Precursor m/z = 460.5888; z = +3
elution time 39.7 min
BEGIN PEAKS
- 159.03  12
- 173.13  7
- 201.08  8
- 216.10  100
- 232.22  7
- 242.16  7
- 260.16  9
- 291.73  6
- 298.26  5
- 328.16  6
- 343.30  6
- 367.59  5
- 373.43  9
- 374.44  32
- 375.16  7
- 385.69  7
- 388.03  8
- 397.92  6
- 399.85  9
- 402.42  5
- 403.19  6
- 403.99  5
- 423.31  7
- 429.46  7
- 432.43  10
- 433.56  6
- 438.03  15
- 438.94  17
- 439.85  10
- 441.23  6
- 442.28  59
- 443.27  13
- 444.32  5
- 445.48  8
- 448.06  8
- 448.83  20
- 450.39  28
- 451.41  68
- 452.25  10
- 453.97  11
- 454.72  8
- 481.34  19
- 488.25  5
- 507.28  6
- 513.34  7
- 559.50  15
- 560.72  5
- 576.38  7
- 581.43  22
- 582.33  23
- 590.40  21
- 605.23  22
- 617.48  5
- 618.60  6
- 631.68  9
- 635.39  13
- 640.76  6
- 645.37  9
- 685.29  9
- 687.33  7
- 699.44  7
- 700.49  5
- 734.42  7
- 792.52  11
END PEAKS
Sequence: TVKVEQLTGGYGK [very likely]
Formula: C61H102N16O20 | Monoisotopic mass: 1378.7456 Da | Precursor error: -0.8 ppm | Matched intensity: 18% | Cleavages seen: 6 of 12 | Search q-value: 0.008 | From protein: Uncharacterized protein (NWMN_1728, A0A0H3KHA5) | Precursor neutral mass: 1378.745 Da | Stretches of unproven order: T1-V2, K3-Q6, Y11-G12
Matched peaks: 173.13 = a2; 201.08 = b2; 291.73 = y6++; 343.30 = b6++; 399.85 = b7++; 450.39 = b8++; 481.34 = y5; 507.28 = b10++; 582.33 = y6; 590.40 = y11++; 617.48 = b12++; 685.29 = b6

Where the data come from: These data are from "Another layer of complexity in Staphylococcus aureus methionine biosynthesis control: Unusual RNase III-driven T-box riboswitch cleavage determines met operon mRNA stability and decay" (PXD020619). The sample comes from Staphylococcus aureus subsp. aureus str. Newman. Experimental condition: strain: Newman; material: cells; medium: chemically defined medium without methionine; treatment: methionine addition after methionine deprivation; dose: 10 mM methionine; time: 240 min after methionine addition; method: Orbitrap Elite, label-free. Proteins were cut into peptides with trypsin. Fragmentation by CID. Fragment m/z values are accurate only to about 0.5.